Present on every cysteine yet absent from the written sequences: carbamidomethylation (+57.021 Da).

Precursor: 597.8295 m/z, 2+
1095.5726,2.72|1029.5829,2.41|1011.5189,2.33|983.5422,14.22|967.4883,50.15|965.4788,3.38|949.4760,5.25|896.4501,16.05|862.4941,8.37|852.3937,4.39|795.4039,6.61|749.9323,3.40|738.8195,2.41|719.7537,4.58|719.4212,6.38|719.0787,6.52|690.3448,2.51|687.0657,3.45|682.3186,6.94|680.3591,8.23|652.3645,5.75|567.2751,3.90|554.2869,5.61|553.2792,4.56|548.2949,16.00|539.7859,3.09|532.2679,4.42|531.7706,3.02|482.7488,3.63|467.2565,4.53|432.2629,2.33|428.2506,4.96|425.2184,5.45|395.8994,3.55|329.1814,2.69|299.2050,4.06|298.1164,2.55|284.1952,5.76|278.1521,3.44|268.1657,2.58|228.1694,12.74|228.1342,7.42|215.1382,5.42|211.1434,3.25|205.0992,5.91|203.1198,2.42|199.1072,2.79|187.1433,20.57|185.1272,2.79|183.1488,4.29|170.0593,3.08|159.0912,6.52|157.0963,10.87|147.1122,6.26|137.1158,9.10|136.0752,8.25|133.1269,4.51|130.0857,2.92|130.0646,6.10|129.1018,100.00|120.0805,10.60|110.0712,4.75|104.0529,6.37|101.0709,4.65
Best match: VKATIEQFMK
Probability correct: 0.99
Elemental formula: C54H91N13O15S
Calculated monoisotopic mass: 1193.6478 Da
Precursor error: -2.8 ppm
Intensity explained: 54%
Measured neutral mass: 1193.644 Da
Residues the ladder does not order: none
Annotated peaks:
* 101.0709 = imm(Q)
* 104.0529 = imm(M)
* 120.0805 = imm(F)
* 129.1018 = y1-H2O+
* 130.0857 = y1-NH3+
* 147.1122 = y1+
* 211.1434 = b2-NH3+
* 228.1694 = b2+
* 278.1521 = y2+
* 299.2050 = b3+
* 425.2184 = y3+
* 539.7859 = y9-NH3++
* 548.2949 = y9++
* 553.2792 = y4+
* 682.3186 = y5+
* 795.4039 = y6+
* 896.4501 = y7+
* 949.4760 = y8-H2O+
* 967.4883 = y8+
* 1095.5726 = y9+

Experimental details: Biological source: Homo sapiens. Recorded for this sample: extract: whole proteome; method: triplex SILAC (light/medium/heavy), basic reversed-phase fractionation, Q Exactive; silac mix: light lenalidomide 1 uM, medium lenalidomide 10 uM, heavy DMSO; fraction: 14. For digestion, trypsin was used. Acquired with HCD fragmentation.